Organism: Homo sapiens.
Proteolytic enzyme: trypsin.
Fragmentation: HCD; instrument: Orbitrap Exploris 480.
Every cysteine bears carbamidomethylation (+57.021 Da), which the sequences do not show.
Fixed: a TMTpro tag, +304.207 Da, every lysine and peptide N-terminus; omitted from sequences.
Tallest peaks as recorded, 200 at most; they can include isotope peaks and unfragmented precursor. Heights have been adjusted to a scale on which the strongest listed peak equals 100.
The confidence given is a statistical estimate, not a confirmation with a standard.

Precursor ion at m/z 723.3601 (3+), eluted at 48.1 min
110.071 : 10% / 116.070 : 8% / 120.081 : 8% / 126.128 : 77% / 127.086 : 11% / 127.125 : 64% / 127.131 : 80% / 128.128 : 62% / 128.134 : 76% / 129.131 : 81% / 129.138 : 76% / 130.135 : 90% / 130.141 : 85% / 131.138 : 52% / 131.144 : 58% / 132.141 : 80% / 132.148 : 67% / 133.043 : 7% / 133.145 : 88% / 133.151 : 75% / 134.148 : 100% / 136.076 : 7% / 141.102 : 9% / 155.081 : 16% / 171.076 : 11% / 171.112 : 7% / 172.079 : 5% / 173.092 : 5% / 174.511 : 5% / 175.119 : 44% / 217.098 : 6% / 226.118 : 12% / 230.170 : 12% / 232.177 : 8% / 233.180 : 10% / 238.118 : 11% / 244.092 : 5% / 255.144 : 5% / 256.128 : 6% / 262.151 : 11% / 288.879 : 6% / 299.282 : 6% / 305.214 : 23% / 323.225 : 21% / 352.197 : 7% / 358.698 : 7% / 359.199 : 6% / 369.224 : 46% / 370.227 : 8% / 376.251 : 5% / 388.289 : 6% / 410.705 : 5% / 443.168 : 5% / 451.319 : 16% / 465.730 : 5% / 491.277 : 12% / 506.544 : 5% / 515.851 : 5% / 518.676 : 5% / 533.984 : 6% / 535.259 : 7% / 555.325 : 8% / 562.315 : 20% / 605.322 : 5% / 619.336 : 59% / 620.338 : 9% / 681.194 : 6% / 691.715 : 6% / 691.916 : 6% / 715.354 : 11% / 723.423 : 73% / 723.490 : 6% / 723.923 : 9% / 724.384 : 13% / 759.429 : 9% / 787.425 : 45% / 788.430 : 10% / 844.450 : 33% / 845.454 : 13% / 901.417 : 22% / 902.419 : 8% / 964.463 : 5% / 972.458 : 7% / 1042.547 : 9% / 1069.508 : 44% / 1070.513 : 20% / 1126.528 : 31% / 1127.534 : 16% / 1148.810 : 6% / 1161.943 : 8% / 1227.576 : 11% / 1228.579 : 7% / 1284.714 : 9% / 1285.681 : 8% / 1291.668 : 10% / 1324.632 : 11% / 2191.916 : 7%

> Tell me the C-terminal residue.
Arginine, i.e. R.

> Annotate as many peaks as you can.
- 134.148: reporter
- 130.135: reporter
- 133.145: reporter
- 130.141: reporter
- 129.131: reporter
- 132.141: reporter
- 127.131: reporter
- 126.128: reporter
- 129.138: reporter
- 128.134: reporter
- 133.151: reporter
- 132.148: reporter
- 127.125: reporter
- 128.128: reporter
- 619.336: b4
- 131.144: reporter
- 131.138: reporter
- 369.224: y3
- 787.425: b6
- 1069.508: y10
- 175.119: y1
- 844.450: b7
- 1126.528: y11
- 305.214: tag ion
- 901.417: y8
- 562.315: b3
- 1070.513: y10 M+1
- 155.081: int. GP
- 1127.534: y11 M+1
- 845.454: b7 M+1
- 226.118: int. AGP
- 491.277: b2
- 238.118: int. GPT-H2O
- 127.086: int. GP-CO
- 715.354: y6
- 1324.632: y13
- 1227.576: y12
- 788.430: b6 M+1
- 759.429: a6
- 1042.547: b9
- 620.338: b4 M+1
- 370.227: y3 M+1
- 902.419: y8 M+1
- 555.325: y5
- 352.197: y3-NH3
- 972.458: y9
- 133.043: imm. C(cam)
- 535.259: y10^2
- 1228.579: y12 M+1
- 256.128: int. GPT
- 255.144: y2-NH3

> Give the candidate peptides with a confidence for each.
GEAGPAGPTGPAGECSVPPR 99%